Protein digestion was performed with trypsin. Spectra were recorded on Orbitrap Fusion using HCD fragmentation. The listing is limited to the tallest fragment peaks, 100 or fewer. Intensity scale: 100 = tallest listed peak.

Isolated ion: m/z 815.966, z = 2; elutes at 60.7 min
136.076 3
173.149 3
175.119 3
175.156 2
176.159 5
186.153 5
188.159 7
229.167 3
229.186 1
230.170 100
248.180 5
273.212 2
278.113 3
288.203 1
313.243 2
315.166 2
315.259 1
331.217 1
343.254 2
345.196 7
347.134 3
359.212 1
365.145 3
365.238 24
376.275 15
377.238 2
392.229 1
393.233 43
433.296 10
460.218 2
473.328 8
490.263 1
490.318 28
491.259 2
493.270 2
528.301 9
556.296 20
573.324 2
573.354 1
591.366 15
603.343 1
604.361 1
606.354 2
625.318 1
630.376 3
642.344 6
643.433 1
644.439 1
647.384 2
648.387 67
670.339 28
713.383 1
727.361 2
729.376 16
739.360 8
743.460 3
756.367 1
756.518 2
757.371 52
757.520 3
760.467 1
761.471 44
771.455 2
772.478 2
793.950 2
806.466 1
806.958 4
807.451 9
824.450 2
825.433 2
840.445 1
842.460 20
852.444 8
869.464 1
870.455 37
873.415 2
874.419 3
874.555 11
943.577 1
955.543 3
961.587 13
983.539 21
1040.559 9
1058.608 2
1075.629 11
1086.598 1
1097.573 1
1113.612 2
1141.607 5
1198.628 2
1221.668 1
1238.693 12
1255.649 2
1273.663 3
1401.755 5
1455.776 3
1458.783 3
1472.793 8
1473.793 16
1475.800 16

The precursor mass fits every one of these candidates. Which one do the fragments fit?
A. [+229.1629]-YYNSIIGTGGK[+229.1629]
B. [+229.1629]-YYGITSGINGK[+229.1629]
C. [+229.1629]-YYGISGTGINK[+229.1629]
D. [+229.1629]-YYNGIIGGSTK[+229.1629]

A - [+229.1629]-YYNSIIGTGGK[+229.1629].

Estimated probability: 0.99
Annotation:
376.275	y1
433.296	y2
490.318	y3
591.366	y4
648.387	y5
761.471	y6
874.555	y7
961.587	y8
1075.629	y9
1238.693	y10
393.233	b1
556.296	b2
670.339	b3
757.371	b4
870.455	b5
983.539	b6
1040.559	b7
1141.607	b8
1198.628	b9
1255.649	b10
573.354	y4-H2O
630.376	y5-H2O
743.460	y6-H2O
943.577	y8-H2O
1058.608	y9-NH3
1221.668	y10-NH3
739.360	b4-H2O
852.444	b5-H2O
365.238	a1
528.301	a2
642.344	a3
729.376	a4
842.460	a5
955.543	a6
1113.612	a8
806.958	precursor-H2O^2
807.451	precursor-NH3^2
278.113	internal-YN
315.166	internal-NSI
347.134	internal-YNS-H2O
365.145	internal-YNS
136.076	Y immonium
230.170	intact tag